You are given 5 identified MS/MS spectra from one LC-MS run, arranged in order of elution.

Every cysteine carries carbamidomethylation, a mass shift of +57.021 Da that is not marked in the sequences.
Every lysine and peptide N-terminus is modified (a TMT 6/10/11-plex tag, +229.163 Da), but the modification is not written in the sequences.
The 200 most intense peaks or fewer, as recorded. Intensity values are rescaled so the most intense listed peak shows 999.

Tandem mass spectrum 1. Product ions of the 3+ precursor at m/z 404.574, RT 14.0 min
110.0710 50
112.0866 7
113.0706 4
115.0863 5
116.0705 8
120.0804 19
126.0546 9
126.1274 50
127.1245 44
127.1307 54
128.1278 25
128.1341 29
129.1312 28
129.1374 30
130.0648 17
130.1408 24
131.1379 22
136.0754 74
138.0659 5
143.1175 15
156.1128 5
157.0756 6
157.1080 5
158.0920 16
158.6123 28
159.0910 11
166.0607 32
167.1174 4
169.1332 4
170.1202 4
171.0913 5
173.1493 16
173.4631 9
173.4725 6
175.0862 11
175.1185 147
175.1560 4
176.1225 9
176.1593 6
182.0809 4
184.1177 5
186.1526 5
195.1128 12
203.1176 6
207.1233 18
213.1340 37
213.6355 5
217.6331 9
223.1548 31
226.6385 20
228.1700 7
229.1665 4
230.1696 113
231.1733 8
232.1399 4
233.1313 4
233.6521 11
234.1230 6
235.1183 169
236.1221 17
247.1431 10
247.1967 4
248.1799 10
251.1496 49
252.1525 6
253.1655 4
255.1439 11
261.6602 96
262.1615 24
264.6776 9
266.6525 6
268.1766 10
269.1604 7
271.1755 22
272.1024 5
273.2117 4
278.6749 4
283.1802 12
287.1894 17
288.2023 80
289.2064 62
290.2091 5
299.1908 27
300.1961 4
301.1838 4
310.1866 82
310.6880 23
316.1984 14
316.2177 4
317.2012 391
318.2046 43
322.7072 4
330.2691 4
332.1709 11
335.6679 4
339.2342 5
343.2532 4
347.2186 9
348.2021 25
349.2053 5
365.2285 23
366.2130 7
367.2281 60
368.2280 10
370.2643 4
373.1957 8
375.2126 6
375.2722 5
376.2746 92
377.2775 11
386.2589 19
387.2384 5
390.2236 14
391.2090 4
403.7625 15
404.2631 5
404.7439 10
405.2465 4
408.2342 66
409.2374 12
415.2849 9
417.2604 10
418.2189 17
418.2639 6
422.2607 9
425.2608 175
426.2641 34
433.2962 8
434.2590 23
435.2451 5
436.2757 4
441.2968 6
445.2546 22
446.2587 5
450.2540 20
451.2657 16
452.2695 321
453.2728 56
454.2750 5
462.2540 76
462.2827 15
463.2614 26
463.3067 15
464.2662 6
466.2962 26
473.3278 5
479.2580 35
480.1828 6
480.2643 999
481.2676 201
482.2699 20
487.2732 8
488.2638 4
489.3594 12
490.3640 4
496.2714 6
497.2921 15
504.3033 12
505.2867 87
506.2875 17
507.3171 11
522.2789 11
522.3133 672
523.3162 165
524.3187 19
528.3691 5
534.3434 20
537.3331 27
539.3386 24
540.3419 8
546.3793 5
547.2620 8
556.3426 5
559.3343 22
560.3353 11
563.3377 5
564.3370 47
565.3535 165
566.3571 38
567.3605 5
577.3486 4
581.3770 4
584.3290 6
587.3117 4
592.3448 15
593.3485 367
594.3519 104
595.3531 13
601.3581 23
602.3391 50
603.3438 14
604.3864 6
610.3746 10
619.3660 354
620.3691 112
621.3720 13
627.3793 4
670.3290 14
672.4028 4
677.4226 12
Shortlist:
#1 SYIPPHLR: 0.99
Assignments: immonium H (110.0710), immonium R-NH3 (112.0866), reporter (126.1274), reporter (127.1245), reporter (127.1307), reporter (128.1278), reporter (128.1341), reporter (129.1312), reporter (129.1374), reporter (130.1408), reporter (131.1379), immonium Y (136.0754), y1-H2O (157.1080), y1-NH3 (158.0920), internal-PP-CO (167.1174), y1 (175.1185), y1 M+1 (176.1225), internal-PP (195.1128), internal-PH-CO (207.1233), y3++ (213.1340), y3++ M+1 (213.6355), internal-HL-CO (223.1548), tag ion (230.1696), tag ion M+1 (231.1733), internal-PH (235.1183), internal-PH M+1 (236.1221), internal-HL (251.1496), internal-HL M+1 (252.1525), y4++ (261.6602), y4++ M+1 (262.1615), y2-NH3 (271.1755), y2 (288.2023), y5++ (310.1866), y5++ M+1 (310.6880), b1 (317.2012), b1 M+1 (318.2046), internal-PPH (332.1709), internal-PHL (348.2021), internal-PHL M+1 (349.2053), y3-NH3 (408.2342), y3-NH3 M+1 (409.2374), y3 (425.2608), y3 M+1 (426.2641), internal-IPPH (445.2546), internal-IPPH M+1 (446.2587), a2 (452.2695), a2 M+1 (453.2728), a2 M+2 (454.2750), b2-H2O (462.2540), b2-H2O M+1 (463.2614), b2-H2O M+2 (464.2662), b2 (480.2643), b2 M+1 (481.2676), b2 M+2 (482.2699), y4-H2O (504.3033), y4-NH3 (505.2867), y4-NH3 M+1 (506.2875), y4 (522.3133), y4 M+1 (523.3162), y4 M+2 (524.3187), a3 (565.3535), a3 M+1 (566.3571), a3 M+2 (567.3605), b3 (593.3485), b3 M+1 (594.3519), b3 M+2 (595.3531), y5-NH3 (602.3391), y5-NH3 M+1 (603.3438), y5 (619.3660), y5 M+1 (620.3691), y5 M+2 (621.3720)

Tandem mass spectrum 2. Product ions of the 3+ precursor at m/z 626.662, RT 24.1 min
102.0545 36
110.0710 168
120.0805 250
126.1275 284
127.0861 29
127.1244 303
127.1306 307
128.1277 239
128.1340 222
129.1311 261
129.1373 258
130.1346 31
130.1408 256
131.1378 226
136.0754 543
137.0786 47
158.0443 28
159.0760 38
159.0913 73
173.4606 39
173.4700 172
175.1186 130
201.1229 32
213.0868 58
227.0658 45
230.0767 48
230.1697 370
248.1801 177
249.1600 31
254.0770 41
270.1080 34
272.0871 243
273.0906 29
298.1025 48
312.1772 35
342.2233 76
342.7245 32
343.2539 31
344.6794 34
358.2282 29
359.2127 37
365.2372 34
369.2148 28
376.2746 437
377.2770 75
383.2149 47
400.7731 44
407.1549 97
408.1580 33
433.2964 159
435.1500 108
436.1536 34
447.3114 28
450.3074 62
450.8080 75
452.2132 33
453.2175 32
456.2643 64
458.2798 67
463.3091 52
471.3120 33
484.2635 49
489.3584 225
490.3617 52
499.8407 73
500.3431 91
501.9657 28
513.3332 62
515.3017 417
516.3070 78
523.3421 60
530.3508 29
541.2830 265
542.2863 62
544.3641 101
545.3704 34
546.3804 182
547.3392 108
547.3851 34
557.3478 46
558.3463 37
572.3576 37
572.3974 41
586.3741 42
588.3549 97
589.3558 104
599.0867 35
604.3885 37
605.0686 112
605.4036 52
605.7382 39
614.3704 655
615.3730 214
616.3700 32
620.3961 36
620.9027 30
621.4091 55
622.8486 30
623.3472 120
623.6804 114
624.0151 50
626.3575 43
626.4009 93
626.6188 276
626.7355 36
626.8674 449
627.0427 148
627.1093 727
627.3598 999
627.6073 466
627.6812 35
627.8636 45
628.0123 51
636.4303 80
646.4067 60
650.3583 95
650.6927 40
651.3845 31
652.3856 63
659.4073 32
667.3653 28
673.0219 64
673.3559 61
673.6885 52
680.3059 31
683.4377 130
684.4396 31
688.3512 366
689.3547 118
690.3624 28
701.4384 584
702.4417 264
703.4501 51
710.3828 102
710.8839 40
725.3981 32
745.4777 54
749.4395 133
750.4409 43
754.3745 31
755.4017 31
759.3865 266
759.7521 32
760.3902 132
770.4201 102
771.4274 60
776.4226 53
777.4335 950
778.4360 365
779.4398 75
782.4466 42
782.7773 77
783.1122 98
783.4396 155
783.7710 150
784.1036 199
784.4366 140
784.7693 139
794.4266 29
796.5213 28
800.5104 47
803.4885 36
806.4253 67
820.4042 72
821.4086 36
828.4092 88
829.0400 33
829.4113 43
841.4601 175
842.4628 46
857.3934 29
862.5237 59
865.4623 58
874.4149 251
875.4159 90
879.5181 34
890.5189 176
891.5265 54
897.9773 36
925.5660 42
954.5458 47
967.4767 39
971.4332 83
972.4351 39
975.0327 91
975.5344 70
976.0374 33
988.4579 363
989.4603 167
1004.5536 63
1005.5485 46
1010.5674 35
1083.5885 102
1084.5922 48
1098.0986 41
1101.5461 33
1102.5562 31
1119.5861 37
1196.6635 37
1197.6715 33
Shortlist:
#1 LGDVYINDAFGTAHR: 0.99
Assignments: immonium H (110.0710), immonium F (120.0805), reporter (126.1275), reporter (127.1244), reporter (127.1306), reporter (128.1277), reporter (128.1340), reporter (129.1311), reporter (129.1373), reporter (130.1346), reporter (130.1408), reporter (131.1378), immonium Y (136.0754), immonium Y M+1 (137.0786), internal-GT (159.0760), y1 (175.1186), internal-ND (230.0767), tag ion (230.1697), y2 (312.1772), b1 (343.2539), y6++ (344.6794), y3 (383.2149), y4 (484.2635), b3 (515.3017), b3 M+1 (516.3070), y5 (541.2830), y5 M+1 (542.2863), a4 (586.3741), b4 (614.3704), b4 M+1 (615.3730), y6 (688.3512), y6 M+1 (689.3547), y6 M+2 (690.3624), a5 (749.4395), a5 M+1 (750.4409), y7 (759.3865), y7 M+1 (760.3902), b5 (777.4335), b5 M+1 (778.4360), b5 M+2 (779.4398), y8-NH3 (857.3934), a6 (862.5237), y8 (874.4149), y8 M+1 (875.4159), b6 (890.5189), b6 M+1 (891.5265), y9-NH3 (971.4332), y9-NH3 M+1 (972.4351), y9 (988.4579), y9 M+1 (989.4603), b7 (1004.5536), b7 M+1 (1005.5485), y10 (1101.5461), y10 M+1 (1102.5562), b8 (1119.5861)

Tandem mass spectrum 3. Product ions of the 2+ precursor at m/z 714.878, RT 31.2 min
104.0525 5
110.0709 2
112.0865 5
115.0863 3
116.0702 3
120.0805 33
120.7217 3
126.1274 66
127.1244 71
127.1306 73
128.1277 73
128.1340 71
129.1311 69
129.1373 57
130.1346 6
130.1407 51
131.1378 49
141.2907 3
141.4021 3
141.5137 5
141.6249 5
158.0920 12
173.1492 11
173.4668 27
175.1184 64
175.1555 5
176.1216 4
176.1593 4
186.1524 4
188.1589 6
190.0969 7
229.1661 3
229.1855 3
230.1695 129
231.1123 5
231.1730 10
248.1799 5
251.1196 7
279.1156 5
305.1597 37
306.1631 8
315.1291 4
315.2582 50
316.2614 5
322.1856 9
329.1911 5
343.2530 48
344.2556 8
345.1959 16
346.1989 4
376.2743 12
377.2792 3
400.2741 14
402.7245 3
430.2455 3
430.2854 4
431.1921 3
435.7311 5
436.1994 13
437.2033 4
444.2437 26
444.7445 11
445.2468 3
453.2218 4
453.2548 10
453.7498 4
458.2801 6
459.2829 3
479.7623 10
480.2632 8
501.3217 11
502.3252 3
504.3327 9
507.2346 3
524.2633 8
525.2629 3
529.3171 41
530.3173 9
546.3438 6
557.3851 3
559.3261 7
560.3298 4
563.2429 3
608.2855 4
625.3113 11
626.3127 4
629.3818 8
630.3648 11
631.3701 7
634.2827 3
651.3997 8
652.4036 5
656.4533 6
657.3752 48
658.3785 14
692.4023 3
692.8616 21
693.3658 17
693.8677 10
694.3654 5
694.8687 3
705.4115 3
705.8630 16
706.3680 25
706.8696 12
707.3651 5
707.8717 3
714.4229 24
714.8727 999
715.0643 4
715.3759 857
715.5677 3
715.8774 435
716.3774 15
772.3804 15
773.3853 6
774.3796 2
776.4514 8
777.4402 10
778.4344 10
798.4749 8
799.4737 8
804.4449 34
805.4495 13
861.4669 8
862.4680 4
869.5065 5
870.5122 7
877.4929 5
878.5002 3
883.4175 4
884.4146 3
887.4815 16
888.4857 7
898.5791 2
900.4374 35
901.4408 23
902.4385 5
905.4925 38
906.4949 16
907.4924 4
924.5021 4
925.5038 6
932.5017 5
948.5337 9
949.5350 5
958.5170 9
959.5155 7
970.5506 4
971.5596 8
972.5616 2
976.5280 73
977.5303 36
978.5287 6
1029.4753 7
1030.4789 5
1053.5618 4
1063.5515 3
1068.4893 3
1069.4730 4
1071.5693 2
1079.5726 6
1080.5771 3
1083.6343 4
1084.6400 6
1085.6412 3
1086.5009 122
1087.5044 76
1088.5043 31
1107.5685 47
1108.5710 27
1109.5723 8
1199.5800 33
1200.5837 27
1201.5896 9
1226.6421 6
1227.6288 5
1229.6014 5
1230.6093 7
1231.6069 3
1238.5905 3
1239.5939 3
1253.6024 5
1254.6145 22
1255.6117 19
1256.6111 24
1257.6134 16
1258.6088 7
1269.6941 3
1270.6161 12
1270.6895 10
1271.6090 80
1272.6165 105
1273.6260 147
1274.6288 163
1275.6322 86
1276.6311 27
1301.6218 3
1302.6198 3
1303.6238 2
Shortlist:
#1 IGEQFTAMFR: 0.99
Assignments: immonium M (104.0525), immonium R-NH3 (112.0865), immonium F (120.0805), reporter (126.1274), reporter (127.1244), reporter (127.1306), reporter (128.1277), reporter (128.1340), reporter (129.1311), reporter (129.1373), reporter (130.1346), reporter (130.1407), reporter (131.1378), y1-NH3 (158.0920), y1 (175.1184), y1 M+1 (176.1216), tag ion (230.1695), tag ion M+1 (231.1730), internal-MF-CO (251.1196), internal-MF (279.1156), y2-NH3 (305.1597), y2-NH3 M+1 (306.1631), internal-GEQ (315.1291), a1 (315.2582), a1 M+1 (316.2614), y2 (322.1856), b1 (343.2530), b1 M+1 (344.2556), b2 (400.2741), y3-NH3 (436.1994), y3-NH3 M+1 (437.2033), y3 (453.2218), a3 (501.3217), a3 M+1 (502.3252), y4-NH3 (507.2346), y4 (524.2633), y4 M+1 (525.2629), b3 (529.3171), b3 M+1 (530.3173), y5-NH3 (608.2855), y5 (625.3113), y5 M+1 (626.3127), a4 (629.3818), b4 (657.3752), b4 M+1 (658.3785), p-NH3++ (706.3680), p-NH3++ M+1 (706.8696), p-NH3++ M+2 (707.3651), p-NH3++ M+3 (707.8717), p++ (714.8727), p++ M+1 (715.3759), p++ M+2 (715.8774), p++ M+3 (716.3774), y6 (772.3804), y6 M+1 (773.3853), a5 (776.4514), b5 (804.4449), b5 M+1 (805.4495), a6 (877.4929), a6 M+1 (878.5002), y7-NH3 (883.4175), y7-NH3 M+1 (884.4146), b6-H2O (887.4815), b6-H2O M+1 (888.4857), y7 (900.4374), y7 M+1 (901.4408), y7 M+2 (902.4385), b6 (905.4925), b6 M+1 (906.4949), b6 M+2 (907.4924), a7 (948.5337), a7 M+1 (949.5350), b7-H2O (958.5170), b7-H2O M+1 (959.5155), b7 (976.5280), b7 M+1 (977.5303), b7 M+2 (978.5287), y8 (1029.4753), y8 M+1 (1030.4789), y9-H2O (1068.4893), y9-NH3 (1069.4730), a8 (1079.5726), a8 M+1 (1080.5771), y9 (1086.5009), y9 M+1 (1087.5044), y9 M+2 (1088.5043), b8 (1107.5685), b8 M+1 (1108.5710), b8 M+2 (1109.5723)

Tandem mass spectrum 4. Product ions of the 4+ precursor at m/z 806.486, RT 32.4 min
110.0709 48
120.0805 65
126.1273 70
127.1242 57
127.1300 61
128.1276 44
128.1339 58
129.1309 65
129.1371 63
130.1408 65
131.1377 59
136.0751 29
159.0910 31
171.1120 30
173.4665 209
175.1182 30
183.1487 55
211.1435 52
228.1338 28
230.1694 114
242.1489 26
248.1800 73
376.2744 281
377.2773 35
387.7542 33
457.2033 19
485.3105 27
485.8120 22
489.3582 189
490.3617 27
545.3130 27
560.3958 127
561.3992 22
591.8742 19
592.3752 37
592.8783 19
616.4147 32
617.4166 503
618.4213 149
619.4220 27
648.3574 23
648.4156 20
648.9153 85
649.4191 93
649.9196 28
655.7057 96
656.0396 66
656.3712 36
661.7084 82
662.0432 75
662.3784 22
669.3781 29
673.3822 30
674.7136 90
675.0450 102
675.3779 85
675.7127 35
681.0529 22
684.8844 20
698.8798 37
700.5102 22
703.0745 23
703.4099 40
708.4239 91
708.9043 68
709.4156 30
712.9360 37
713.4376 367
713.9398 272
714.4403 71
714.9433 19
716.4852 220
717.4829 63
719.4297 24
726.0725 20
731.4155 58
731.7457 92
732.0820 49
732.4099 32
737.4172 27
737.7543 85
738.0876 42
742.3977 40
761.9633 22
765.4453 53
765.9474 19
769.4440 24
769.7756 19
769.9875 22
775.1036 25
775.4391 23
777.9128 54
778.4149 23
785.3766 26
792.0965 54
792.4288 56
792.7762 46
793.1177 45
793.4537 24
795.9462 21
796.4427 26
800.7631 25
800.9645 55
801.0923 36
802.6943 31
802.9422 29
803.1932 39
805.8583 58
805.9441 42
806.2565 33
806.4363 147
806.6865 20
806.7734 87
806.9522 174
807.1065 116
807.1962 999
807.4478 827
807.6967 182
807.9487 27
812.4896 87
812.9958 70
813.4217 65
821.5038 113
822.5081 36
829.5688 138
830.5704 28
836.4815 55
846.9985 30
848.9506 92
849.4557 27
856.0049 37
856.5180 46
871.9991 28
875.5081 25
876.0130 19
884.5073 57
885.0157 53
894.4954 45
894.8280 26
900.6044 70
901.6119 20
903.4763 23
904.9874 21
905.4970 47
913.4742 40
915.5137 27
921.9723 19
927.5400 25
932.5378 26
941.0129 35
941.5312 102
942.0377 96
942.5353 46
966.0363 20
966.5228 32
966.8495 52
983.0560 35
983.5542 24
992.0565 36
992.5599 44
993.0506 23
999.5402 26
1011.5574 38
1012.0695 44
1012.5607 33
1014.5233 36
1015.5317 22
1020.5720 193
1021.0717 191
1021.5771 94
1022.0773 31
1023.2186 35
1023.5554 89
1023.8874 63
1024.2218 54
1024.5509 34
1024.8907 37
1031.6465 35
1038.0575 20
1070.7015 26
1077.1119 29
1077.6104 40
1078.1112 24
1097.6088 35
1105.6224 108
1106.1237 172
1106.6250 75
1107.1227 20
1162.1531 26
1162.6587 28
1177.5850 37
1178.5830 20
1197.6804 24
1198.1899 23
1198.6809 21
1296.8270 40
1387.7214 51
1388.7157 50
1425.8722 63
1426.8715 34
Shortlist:
#1 IKPGDTLIEPTSGNTGIGLALVGAIK: 0.99
Assignments: reporter (126.1273), reporter (127.1242), reporter (127.1300), reporter (128.1276), reporter (128.1339), reporter (129.1309), reporter (129.1371), reporter (130.1408), reporter (131.1377), internal-GI (171.1120), internal-GIG (228.1338), tag ion (230.1694), internal-GLA (242.1489), y1 (376.2744), y1 M+1 (377.2773), internal-PTSGN (457.2033), b5++ (485.3105), b5++ M+1 (485.8120), y2 (489.3582), y2 M+1 (490.3617), y3 (560.3958), y3 M+1 (561.3992), b7++ (592.3752), b7++ M+1 (592.8783), y4 (617.4166), y4 M+1 (618.4213), y4 M+2 (619.4220), b8++ (648.9153), b8++ M+1 (649.4191), b8++ M+2 (649.9196), b2 (700.5102), b9++ (713.4376), b9++ M+1 (713.9398), b9++ M+2 (714.4403), b9++ M+3 (714.9433), y5 (716.4852), y5 M+1 (717.4829), b10++ (761.9633), b11++ (812.4896), b11++ M+1 (812.9958), y6 (829.5688), y6 M+1 (830.5704), b12-H2O++ (846.9985), b12++ (856.0049), b13-H2O++ (875.5081), b13-H2O++ M+1 (876.0130), b13++ (884.5073), b13++ M+1 (885.0157), y7 (900.6044), y7 M+1 (901.6119), b14-H2O++ (932.5378), b14++ (941.5312), b14++ M+1 (942.0377), b14++ M+2 (942.5353), b15-H2O++ (983.0560), b15-H2O++ M+1 (983.5542), b15++ (992.0565), b15++ M+1 (992.5599), b16-H2O++ (1011.5574), b16++ (1020.5720), b16++ M+1 (1021.0717), b16++ M+2 (1021.5771), b16++ M+3 (1022.0773), y9 (1070.7015), b17++ (1077.1119), b17++ M+1 (1077.6104), b17++ M+2 (1078.1112), b18++ (1105.6224), b18++ M+1 (1106.1237), b18++ M+2 (1106.6250), b18++ M+3 (1107.1227), b19++ (1162.1531), b19++ M+1 (1162.6587), b20++ (1197.6804), b20++ M+1 (1198.1899), b8 (1296.8270), b9 (1425.8722), b9 M+1 (1426.8715)

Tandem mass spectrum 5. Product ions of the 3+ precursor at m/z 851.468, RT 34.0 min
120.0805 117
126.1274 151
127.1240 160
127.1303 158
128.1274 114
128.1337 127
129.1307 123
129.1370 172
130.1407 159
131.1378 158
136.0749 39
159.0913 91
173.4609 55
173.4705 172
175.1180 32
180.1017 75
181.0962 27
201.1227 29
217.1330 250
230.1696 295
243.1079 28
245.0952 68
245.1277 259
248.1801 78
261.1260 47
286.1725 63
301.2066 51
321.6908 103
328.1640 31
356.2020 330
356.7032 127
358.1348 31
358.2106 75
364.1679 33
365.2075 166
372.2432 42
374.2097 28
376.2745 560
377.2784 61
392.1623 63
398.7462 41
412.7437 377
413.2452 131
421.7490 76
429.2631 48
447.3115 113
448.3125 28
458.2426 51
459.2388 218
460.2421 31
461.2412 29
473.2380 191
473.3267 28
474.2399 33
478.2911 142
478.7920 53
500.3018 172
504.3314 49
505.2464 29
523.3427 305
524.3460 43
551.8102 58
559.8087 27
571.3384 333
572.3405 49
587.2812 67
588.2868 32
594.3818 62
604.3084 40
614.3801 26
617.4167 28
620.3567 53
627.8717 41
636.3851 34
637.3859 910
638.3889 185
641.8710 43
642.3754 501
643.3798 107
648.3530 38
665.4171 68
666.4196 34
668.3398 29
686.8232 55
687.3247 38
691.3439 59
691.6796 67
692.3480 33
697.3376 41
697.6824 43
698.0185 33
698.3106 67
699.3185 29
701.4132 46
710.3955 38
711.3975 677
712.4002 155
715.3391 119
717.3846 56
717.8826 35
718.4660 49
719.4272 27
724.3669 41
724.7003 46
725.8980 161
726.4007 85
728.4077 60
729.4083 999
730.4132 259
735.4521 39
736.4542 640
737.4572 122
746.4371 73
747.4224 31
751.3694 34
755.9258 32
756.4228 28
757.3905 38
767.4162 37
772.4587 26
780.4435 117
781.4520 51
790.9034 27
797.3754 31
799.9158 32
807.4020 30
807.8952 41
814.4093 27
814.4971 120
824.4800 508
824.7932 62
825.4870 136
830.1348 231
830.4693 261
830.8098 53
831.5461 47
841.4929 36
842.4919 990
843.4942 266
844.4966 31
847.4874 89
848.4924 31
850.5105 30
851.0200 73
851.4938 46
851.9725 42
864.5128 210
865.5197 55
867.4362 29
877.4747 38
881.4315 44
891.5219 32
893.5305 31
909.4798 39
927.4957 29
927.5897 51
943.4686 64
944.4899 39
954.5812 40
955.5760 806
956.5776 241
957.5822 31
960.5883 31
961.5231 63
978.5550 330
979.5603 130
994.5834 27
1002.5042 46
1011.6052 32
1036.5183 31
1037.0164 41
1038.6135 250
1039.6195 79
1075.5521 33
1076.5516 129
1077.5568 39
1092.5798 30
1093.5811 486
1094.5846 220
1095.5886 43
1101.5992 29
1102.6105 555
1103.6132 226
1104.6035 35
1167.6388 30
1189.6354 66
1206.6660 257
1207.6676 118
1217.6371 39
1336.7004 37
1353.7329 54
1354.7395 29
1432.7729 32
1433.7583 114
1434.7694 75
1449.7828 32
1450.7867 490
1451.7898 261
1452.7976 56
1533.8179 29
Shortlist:
#1 AAGAAASLIM[+15.9949]PFLDNQVNFK: 0.99
Assignments: immonium F (120.0805), reporter (126.1274), reporter (127.1240), reporter (127.1303), reporter (128.1274), reporter (128.1337), reporter (129.1307), reporter (129.1370), reporter (130.1407), reporter (131.1378), internal-SL (201.1227), internal-PF-CO (217.1330), tag ion (230.1696), internal-NQ (243.1079), internal-M[+15.9949]P (245.0952), internal-PF (245.1277), internal-IM[+15.9949] (261.1260), b1 (301.2066), internal-DNQ (358.1348), internal-PFL (358.2106), b2 (372.2432), internal-LIM[+15.9949] (374.2097), y1 (376.2745), y1 M+1 (377.2784), internal-M[+15.9949]PF (392.1623), b3 (429.2631), internal-SLIM[+15.9949] (461.2412), internal-PFLD (473.2380), internal-PFLD M+1 (474.2399), b4 (500.3018), internal-IM[+15.9949]PF (505.2464), y2 (523.3427), y2 M+1 (524.3460), b5 (571.3384), b5 M+1 (572.3405), internal-PFLDN (587.2812), internal-PFLDN M+1 (588.2868), a6 (614.3801), y3-NH3 (620.3567), y3 (637.3859), y3 M+1 (638.3889), b6 (642.3754), b6 M+1 (643.3798), a7 (701.4132), b7-H2O (711.3975), b7-H2O M+1 (712.4002), internal-PFLDNQ (715.3391), y10-NH3++ (717.3846), y10-NH3++ M+1 (717.8826), y4-NH3 (719.4272), y10++ (725.8980), y10++ M+1 (726.4007), b7 (729.4083), b7 M+1 (730.4132), y4 (736.4542), y4 M+1 (737.4572), y11-NH3++ (790.9034), a8 (814.4971), b8-H2O (824.4800), b8-H2O M+1 (825.4870), p-CH4SO+++ (830.1348), p-CH4SO+++ M+1 (830.4693), p-CH4SO+++ M+2 (830.8098), b8 (842.4919), b8 M+1 (843.4942), b8 M+2 (844.4966), y5-NH3 (847.4874), y5-NH3 M+1 (848.4924), y5 (864.5128), y5 M+1 (865.5197), b9 (955.5760), b9 M+1 (956.5776), b9 M+2 (957.5822), y6-NH3 (961.5231), y6 (978.5550), y6 M+1 (979.5603), b10-CH4SO (1038.6135), b10-CH4SO M+1 (1039.6195), y7-NH3 (1076.5516), y7-NH3 M+1 (1077.5568), y7 (1093.5811), y7 M+1 (1094.5846), y7 M+2 (1095.5886), b10 (1102.6105), b10 M+1 (1103.6132), y8-NH3 (1189.6354), y8 (1206.6660), y8 M+1 (1207.6676), y9-NH3 (1336.7004), y9 (1353.7329), y9 M+1 (1354.7395), y10-H2O (1432.7729), y10-NH3 (1433.7583), y10-NH3 M+1 (1434.7694), y10 (1450.7867), y10 M+1 (1451.7898), y10 M+2 (1452.7976), y11-CH4SO (1533.8179)

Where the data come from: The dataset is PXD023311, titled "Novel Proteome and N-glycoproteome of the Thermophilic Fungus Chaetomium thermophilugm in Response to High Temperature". Taxonomy: Thermochaetoides thermophila. Sample details: strain: CGMCC 3.17990; material: mycelium; medium: CCM medium; time: 3 days growth; temperature: 30, 50 and 55 °C mixed in one TMT set; fraction: 5. The proteins had been digested by trypsin. Fragmentation was carried out by HCD, with Q Exactive Plus as the instrument.